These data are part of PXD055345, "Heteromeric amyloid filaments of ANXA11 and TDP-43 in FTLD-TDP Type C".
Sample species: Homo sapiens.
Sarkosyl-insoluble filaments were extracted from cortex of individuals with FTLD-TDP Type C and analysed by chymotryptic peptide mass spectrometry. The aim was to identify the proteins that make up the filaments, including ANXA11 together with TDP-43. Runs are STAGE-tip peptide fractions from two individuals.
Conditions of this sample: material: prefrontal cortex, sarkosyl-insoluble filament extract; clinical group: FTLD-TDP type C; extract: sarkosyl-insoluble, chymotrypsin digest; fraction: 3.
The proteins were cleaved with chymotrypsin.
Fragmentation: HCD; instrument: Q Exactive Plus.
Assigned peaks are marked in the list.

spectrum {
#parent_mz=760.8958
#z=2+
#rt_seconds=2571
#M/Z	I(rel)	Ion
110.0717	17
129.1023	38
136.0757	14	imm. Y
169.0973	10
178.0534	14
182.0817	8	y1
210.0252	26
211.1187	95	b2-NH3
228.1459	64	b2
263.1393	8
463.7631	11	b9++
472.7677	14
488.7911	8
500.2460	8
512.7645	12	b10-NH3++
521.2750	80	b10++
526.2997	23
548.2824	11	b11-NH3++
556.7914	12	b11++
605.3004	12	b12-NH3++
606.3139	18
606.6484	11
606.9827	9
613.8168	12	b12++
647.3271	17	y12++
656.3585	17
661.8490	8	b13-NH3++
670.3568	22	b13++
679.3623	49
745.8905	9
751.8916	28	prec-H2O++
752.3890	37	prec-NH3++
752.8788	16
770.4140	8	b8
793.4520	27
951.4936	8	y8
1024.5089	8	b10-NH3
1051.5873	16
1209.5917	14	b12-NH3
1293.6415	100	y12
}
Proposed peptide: ARPSSASIRDANLY
Match confidence: 99%
Mods: none | Elemental formula: C64H105N21O22 | Monoisotopic mass: 1519.7743 Da | Mass error: +1.8 ppm | Backbone bonds with an ion: 8 of 13 | Neutral mass: 1519.777 Da | Order not shown by the fragments: A1-R2, P3-A6, S7-I8